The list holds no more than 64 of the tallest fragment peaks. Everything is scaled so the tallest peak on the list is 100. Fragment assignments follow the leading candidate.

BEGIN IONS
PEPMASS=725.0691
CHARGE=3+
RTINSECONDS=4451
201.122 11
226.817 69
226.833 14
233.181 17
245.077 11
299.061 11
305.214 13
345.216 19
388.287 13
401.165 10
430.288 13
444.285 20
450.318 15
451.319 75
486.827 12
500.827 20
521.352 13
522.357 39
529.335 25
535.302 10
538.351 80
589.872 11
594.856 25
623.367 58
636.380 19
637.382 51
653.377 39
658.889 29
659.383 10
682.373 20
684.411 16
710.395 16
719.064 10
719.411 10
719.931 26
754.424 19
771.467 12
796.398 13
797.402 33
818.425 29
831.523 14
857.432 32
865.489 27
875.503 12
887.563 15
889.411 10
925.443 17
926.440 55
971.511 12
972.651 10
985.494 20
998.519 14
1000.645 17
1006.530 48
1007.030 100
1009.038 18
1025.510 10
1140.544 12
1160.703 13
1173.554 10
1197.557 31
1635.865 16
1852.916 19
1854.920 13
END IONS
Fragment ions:
| m/z | ion |
|---|---|
| 305.214 | intact tag |
| 345.216 | b3++ |
| 444.285 | b5++ |
| 451.319 | y1 |
| 500.827 | b6++ |
| 529.335 | b7++ |
| 538.351 | y2 |
| 594.856 | b8++ |
| 623.367 | b9++ |
| 653.377 | y3 |
| 658.889 | b10++ |
| 710.395 | b11++ |
| 719.064 | parent-H2O+++ |
| 754.424 | y4 |
| 771.467 | b4-NH3 |
| 818.425 | b13++ |
| 857.432 | y5 |
| 887.563 | b5 |
| 972.651 | a6 |
| 985.494 | y7 |
| 1000.645 | b6 |
| 1173.554 | y9 |
Best hit: (tmtpro)-LRDVVIGMGACTDSK(tmtpro) [99%]
Theoretical neutral mass: 2172.1892 Da | Intensity explained: 39% | Cleavages seen: 11 of 14 | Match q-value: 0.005 | Residues the ladder does not order: L1-D3

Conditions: The peptides result from digestion with trypsin. Instrument: Orbitrap Fusion Lumos.